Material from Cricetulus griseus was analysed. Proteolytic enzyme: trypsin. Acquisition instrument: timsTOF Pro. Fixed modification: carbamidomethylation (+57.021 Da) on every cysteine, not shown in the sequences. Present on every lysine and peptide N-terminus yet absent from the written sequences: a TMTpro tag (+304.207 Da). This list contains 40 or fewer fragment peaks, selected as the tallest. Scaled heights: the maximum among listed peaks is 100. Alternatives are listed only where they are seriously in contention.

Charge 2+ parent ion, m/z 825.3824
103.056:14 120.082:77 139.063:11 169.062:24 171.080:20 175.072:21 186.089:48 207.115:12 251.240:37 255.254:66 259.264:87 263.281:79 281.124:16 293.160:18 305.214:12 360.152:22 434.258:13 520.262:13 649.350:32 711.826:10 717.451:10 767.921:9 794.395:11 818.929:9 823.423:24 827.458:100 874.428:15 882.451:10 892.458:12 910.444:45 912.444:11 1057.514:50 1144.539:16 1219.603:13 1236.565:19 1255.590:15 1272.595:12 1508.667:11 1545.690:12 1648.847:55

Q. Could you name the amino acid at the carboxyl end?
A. S (serine).

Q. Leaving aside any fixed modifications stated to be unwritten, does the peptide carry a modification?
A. Nope.

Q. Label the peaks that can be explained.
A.
| m/z | ion |
|---|---|
| 120.082 | immonium F |
| 175.072 | y2-H2O |
| 305.214 | cleaved tag |
| 360.152 | y4-H2O |
| 434.258 | b1 |
| 649.350 | b3 |
| 823.423 | b5 |
| 882.451 | a6 |
| 910.444 | b6 |
| 1057.514 | b7 |
| 1144.539 | b8 |
| 1255.590 | b9-NH3 |
| 1272.595 | b9 |

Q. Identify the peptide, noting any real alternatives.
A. EQSSSSFSQGQSS (99%)

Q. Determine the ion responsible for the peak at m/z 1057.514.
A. That's b7 at m/z 1057.514, in other words the first 7 residues (EQSSSSF), charge 1+.

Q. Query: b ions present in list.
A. b1, b3, b5, b6, b7, b8 and b9.